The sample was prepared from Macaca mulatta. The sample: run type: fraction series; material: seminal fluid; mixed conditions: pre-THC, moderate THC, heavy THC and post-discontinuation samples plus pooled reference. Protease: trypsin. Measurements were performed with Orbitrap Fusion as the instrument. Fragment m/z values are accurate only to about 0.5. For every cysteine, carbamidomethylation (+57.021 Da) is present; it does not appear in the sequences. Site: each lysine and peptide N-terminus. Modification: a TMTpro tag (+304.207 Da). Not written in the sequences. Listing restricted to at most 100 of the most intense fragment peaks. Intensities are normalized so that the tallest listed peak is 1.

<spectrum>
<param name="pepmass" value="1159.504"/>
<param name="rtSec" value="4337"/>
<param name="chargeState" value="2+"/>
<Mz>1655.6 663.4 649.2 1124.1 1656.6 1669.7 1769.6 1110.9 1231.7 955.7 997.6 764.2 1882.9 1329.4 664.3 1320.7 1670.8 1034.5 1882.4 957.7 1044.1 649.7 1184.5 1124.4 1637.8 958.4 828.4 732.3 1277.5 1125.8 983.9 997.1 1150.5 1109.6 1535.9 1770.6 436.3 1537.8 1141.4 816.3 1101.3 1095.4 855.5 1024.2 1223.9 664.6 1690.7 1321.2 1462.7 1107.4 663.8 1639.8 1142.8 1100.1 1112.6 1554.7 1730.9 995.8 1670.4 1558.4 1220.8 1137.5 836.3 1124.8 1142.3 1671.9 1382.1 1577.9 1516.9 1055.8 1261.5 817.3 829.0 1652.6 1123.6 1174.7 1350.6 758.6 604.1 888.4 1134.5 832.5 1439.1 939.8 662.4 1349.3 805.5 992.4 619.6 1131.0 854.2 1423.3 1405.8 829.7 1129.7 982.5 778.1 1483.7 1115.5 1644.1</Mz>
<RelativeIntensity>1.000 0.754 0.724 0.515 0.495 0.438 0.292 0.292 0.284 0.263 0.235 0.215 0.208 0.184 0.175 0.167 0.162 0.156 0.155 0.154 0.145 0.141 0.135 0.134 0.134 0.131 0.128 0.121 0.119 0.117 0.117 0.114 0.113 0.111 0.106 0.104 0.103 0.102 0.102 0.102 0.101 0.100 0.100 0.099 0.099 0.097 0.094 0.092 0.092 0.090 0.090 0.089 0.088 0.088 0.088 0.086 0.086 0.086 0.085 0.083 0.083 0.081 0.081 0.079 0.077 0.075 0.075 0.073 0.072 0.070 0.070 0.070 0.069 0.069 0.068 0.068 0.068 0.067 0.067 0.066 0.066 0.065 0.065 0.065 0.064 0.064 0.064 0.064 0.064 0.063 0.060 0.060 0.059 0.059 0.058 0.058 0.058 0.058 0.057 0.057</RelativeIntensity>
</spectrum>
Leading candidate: MLNPPNYCEMDGQCER [0.99]
Modifications: only the fixed ones | Elemental formula: C88[13C]7H149N25[15N]2O32S4 | Calculated mass: 2316.9920 Da | Intensity explained: 40% | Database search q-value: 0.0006 | Protein match: WAP four-disulfide core domain protein 5 (SLPI, A0A5F7ZQ54) | Peptide ends: one end was not made by the enzyme
Ions assigned: 436.3 = b1; 649.2 = y5; 663.4 = b3; 732.3 = a4; 764.2 = y6; 828.4 = y13 2+; 1024.2 = y8; 1134.5 = b7; 1150.5 = p-H2O 2+; 1184.5 = y9; 1277.5 = b8-NH3; 1329.4 = y10-H2O; 1405.8 = b9-H2O; 1554.7 = b10; 1558.4 = y12; 1655.6 = y13; 1656.6 = y13 isotope; 1669.7 = b11; 1769.6 = y14; 1770.6 = y14 isotope; 1882.9 = y15